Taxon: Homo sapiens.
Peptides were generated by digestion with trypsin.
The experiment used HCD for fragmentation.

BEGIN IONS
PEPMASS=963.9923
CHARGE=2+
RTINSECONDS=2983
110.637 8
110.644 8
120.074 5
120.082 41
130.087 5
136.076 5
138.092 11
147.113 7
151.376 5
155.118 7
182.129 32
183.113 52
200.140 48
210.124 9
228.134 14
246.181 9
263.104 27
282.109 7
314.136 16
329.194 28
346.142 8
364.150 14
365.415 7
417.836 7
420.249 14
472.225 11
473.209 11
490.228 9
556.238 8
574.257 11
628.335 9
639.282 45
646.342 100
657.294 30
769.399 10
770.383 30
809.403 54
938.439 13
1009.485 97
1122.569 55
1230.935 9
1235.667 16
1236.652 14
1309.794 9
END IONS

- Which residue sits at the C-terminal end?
  It is lysine (K).

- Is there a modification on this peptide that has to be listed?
  The answer is no.

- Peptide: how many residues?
  Residues: 17.

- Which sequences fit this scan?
    QVFDTTLLAEYPESSVK | 0.99

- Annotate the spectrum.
  120.082: F immonium | 130.087: y1-NH3 | 136.076: Y immonium | 147.113: y1 | 200.140: a2 | 210.124: b2-H2O | 228.134: b2 | 246.181: y2 | 263.104: FD internal | 314.136: PES internal | 346.142: FDT-H2O internal | 364.150: FDT internal | 420.249: y4 | 472.225: b4-H2O | 473.209: b4-NH3 | 490.228: b4 | 574.257: b5-NH3 | 628.335: y6-H2O | 646.342: y6 | 809.403: y7 | 938.439: y8 | 1009.485: y9 | 1122.569: y10 | 1235.667: y11

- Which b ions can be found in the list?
  b2 and b4.